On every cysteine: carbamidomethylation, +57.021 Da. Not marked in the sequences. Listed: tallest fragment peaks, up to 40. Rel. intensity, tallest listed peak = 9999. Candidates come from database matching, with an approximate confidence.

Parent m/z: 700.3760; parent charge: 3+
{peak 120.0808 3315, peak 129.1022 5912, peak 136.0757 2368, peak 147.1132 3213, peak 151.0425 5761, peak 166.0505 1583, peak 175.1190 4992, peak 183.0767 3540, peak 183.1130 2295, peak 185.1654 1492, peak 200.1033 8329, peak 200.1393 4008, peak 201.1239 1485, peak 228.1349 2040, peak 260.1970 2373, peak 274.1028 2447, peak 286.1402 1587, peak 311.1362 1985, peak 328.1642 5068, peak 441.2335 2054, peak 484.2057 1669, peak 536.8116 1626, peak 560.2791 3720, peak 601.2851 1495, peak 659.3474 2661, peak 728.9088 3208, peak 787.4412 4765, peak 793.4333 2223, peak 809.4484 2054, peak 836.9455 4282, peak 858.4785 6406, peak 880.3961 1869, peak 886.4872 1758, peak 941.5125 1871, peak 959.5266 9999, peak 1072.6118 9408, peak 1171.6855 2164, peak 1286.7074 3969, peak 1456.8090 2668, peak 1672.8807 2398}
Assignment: AQQVSQ(deam)GLDVLTAKVENAAR
Probability: 99%
Molecular formula: C88H151N27O32; Precursor mass error: +2.1 ppm; Matched intensity: 71%; Protein: Vinculin (VCL, P18206); Species: Homo sapiens; Residues whose order the peaks leave open: A1-Q2, G7-L8, E16-A19
Ions assigned:
{peak 120.0808 3315 ?, peak 129.1022 5912 ?, peak 136.0757 2368 ?, peak 147.1132 3213 ?, peak 151.0425 5761 ?, peak 166.0505 1583 ?, peak 175.1190 4992 y1, peak 183.0767 3540 b2-NH3, peak 183.1130 2295 ?, peak 185.1654 1492 ?, peak 200.1033 8329 b2, peak 200.1393 4008 internal-AK, peak 201.1239 1485 ?, peak 228.1349 2040 internal-QV, peak 260.1970 2373 ?, peak 274.1028 2447 internal-SQ(deam)G, peak 286.1402 1587 internal-GLD, peak 311.1362 1985 b3-NH3, peak 328.1642 5068 b3, peak 441.2335 2054 ?, peak 484.2057 1669 ?, peak 536.8116 1626 y10++, peak 560.2791 3720 y5, peak 601.2851 1495 ?, peak 659.3474 2661 y6, peak 728.9088 3208 y14++, peak 787.4412 4765 y7, peak 793.4333 2223 y15++, peak 809.4484 2054 ?, peak 836.9455 4282 y16++, peak 858.4785 6406 y8, peak 880.3961 1869 ?, peak 886.4872 1758 y17++, peak 941.5125 1871 y9-H2O, peak 959.5266 9999 y9, peak 1072.6118 9408 y10, peak 1171.6855 2164 y11, peak 1286.7074 3969 y12, peak 1456.8090 2668 y14, peak 1672.8807 2398 y16}

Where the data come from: Taxon: Homo sapiens. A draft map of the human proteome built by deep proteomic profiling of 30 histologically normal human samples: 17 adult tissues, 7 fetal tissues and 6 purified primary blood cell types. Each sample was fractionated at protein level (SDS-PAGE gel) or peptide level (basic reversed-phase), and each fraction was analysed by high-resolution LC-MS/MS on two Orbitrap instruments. Conditions of this sample: clinical group: histologically normal; time: fetal; material: heart; extract: basic reversed-phase peptide fractionation; method: basic reversed-phase fractionation, LTQ Orbitrap Elite; fraction: 03. Proteolysis: trypsin. Fragmented by HCD.